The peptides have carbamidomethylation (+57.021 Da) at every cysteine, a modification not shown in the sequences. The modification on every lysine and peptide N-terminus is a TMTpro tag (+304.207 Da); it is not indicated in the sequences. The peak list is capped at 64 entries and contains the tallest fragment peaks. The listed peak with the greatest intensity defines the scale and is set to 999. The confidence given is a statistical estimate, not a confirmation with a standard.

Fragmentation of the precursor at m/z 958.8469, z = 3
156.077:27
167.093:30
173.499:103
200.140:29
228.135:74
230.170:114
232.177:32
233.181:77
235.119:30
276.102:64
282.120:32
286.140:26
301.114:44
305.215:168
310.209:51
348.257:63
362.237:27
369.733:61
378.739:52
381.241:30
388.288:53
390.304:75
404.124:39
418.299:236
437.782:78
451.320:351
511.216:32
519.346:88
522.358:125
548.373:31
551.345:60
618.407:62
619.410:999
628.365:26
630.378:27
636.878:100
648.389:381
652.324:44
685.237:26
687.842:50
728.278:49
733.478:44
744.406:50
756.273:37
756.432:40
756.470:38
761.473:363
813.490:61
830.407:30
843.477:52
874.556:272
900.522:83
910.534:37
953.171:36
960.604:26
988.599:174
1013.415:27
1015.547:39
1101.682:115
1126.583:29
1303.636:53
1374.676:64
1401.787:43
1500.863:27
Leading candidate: LTEILNLNGEVACQDSGHPAK (confidence 99%)
Mods: only the fixed ones; Intensity explained: 76%; Backbone bonds with an ion: 18 of 20; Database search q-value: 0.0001; Protein: Ring finger and SPRY domain containing 1 (Rspry1, A0A0G2K1G4); Position in protein: 178-198; Protein's organism: Rattus norvegicus; Residues whose order the peaks leave open: G9-E10, C13-Q14
Peak annotations: 200.140 -> int LN-CO | 228.135 -> int LN | 235.119 -> int HP | 282.120 -> int SGH | 286.140 -> int GEV | 301.114 -> int NGE | 305.215 -> whole tag | 310.209 -> y3²⁺ | 378.739 -> y4²⁺ | 390.304 -> a1 | 404.124 -> int CQD | 418.299 -> b1 | 451.320 -> y1 | 519.346 -> b2 | 522.358 -> y2 | 619.410 -> y3 | 630.378 -> b3-H2O | 648.389 -> b3 | 652.324 -> y9²⁺ | 687.842 -> y10²⁺ | 733.478 -> a4 | 756.470 -> y4 | 761.473 -> b4 | 813.490 -> y5 | 830.407 -> y13²⁺ | 874.556 -> b5 | 900.522 -> y6 | 953.171 -> p-NH3³⁺ | 960.604 -> a6 | 988.599 -> b6 | 1015.547 -> y7 | 1101.682 -> b7 | 1126.583 -> y8-NH3 | 1303.636 -> y9 | 1374.676 -> y10 | 1401.787 -> b10 | 1500.863 -> b11

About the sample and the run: Biological source: Rattus norvegicus. Sample conditions: material: whole brain. Digestion protease: trypsin. Measured on Orbitrap Fusion (HCD).